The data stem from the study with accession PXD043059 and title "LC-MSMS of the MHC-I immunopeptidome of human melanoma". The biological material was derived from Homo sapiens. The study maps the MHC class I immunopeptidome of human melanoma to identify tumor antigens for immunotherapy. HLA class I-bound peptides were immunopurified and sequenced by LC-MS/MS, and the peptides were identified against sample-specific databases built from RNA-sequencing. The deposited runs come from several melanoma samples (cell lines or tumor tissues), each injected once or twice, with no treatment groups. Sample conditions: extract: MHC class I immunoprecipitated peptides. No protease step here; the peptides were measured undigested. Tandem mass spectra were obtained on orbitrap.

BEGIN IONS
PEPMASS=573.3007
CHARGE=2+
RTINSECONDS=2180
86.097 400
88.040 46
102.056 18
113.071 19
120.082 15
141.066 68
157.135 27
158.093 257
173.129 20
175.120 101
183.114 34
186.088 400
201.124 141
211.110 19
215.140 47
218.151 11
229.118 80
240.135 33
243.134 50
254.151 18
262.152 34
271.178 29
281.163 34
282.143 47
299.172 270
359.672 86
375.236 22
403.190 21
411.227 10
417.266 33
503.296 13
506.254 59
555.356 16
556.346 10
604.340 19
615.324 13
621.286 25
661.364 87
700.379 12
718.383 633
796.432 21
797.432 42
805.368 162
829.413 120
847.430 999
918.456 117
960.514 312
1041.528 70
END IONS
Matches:
1. NAIEGGTQLSR (prob. 99%)
Modifications: none
Molecular formula: C46H80N16O18
Monoisotopic mass: 1144.5836 Da
Precursor mass error: +2.8 ppm
Matched intensity: 80%
Backbone bonds with an ion: 9 of 10
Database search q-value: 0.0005
Identified fragments: y8 847.43 | y7 718.38 | b2 186.09 | immonium L/I 86.10 | y9 960.51 | b3 299.17 | a2 158.09 | int. LS 201.12 | y8-H2O 829.41 | y1 175.12 | y6 661.36 | int. IE 243.13 | b3-NH3 282.14 | int. IE-CO 215.14 | y2 262.15 | b3-H2O 281.16 | int. LS-H2O 183.11 | a3 271.18 | y3 375.24 | int. LS-CO 173.13 | y5 604.34 | immonium E 102.06 | y4 503.30 | y7-H2O 700.38